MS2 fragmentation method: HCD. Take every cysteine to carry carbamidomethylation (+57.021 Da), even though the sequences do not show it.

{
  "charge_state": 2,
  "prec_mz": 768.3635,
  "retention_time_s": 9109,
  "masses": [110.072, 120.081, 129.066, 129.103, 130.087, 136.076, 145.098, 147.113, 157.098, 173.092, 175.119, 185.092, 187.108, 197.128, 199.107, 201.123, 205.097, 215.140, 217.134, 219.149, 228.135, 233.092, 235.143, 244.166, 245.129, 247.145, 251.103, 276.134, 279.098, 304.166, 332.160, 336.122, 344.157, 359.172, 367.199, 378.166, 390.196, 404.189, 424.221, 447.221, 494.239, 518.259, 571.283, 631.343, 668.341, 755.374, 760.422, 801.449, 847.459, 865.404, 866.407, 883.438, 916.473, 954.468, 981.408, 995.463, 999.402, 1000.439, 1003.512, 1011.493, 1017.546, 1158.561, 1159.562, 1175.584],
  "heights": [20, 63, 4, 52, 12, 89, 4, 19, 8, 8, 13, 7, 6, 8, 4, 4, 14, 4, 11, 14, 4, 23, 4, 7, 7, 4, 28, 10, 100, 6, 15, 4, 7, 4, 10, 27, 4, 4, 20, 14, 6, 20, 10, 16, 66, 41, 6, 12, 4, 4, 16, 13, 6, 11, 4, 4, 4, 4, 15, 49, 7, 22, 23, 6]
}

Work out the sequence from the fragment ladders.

Since the precursor at m/z 768.3635 has charge 2+, its neutral mass is 1534.712 Da.

y ladder as read from the C-terminus, with water plus a proton (19.018) as the base:
y1 147.113: +128.095 = K
y3 367.199: +220.086 = a gap that may be G + Y (this step gives no order)
y4 424.221: +57.022 = G
y5 571.283: +147.062 = F
y6 668.341: +97.058 = P
y7 755.374: +87.033 = S
y8 883.438: +128.064 = Q
y9 954.468: +71.030 = A
y10 1011.493: +57.025 = G
y11 1158.561: +147.068 = F
Last y -> MH+ (whole peptide): 377.16 = a gap, not read here

For the b series, read from the N-terminus and start from a proton (1.007):
b2 279.098: +278.091 = a gap that may be D + Y, or F + M, or M + M(+15.99) (this step gives no order)
b3 378.166: +99.068 = V

Result: {278.091}VFGAQSPFG{220.086}K, incomplete where a mass is shown.

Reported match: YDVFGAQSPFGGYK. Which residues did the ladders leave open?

278.091: YD, 278.090 by calculation
220.086: GY, 220.085 by calculation
Calculated mass 1534.709 Da; observed 1534.712 Da.

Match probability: 99%
Ions assigned: 120.08: imm F, 129.07: int GA, 129.10: y1-H2O, 130.09: y1-NH3, 136.08: imm Y, 147.11: y1, 157.10: int SP-CO, 185.09: int SP, 205.10: int FG, 217.13: int PF-CO, 219.15: int VF-CO, 245.13: int PF, 247.15: int VF, 251.10: a2, 276.13: int FGA, 279.10: b2, 304.17: int VFG, 332.16: int SPF, 344.16: int GAQS, 359.17: int PFGG, 367.20: y3, 378.17: b3, 424.22: y4, 571.28: y5, 668.34: y6, 755.37: y7, 866.41: y8-NH3, 883.44: y8, 954.47: y9, 1011.49: y10, 1158.56: y11, 1159.56: y11 M+1